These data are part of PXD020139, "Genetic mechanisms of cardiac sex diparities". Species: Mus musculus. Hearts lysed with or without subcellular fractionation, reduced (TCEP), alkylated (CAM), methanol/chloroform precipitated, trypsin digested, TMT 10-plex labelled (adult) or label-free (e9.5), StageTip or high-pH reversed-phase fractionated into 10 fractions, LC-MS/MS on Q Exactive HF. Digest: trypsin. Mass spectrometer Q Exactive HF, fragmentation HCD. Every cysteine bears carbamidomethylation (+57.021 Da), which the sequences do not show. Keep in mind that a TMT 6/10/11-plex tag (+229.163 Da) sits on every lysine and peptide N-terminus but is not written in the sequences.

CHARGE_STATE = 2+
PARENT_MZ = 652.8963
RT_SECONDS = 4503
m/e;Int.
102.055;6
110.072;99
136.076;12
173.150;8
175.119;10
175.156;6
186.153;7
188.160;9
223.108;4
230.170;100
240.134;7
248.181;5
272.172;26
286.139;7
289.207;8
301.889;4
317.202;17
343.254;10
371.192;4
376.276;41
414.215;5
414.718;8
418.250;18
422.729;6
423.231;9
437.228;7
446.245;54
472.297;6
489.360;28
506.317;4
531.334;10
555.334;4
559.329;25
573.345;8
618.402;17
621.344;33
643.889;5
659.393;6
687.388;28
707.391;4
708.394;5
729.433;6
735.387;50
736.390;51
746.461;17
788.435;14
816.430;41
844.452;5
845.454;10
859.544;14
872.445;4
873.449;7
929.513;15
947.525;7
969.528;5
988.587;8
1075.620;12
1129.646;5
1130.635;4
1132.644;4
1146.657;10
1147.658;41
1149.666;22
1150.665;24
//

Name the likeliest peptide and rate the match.
1. SEIQELK [confident, 99%]

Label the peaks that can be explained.
230.170 (cleaved tag), 446.245 (b2), 816.430 (b5), 376.276 (y1), 489.360 (y2), 687.388 (b4), 559.329 (b3), 418.250 (a2), 746.461 (y4), 618.402 (y3), 317.202 (b1), 929.513 (b6), 788.435 (a5), 859.544 (y5), 531.334 (a3), 289.207 (a1), 988.587 (y6), 659.393 (a4), 729.433 (y4-NH3), 102.055 (immonium E), 643.889 (parent-H2O++), 371.192 (internal EIQ)

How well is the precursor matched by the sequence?
+2.1 ppm, based on a calculated m/z of 652.8949.

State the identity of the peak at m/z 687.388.
The ion at m/z 687.388 is b4, corresponding to the first 4 residues (SEIQ), charge 1+.

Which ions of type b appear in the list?
b1, b2, b3, b4, b5 and b6.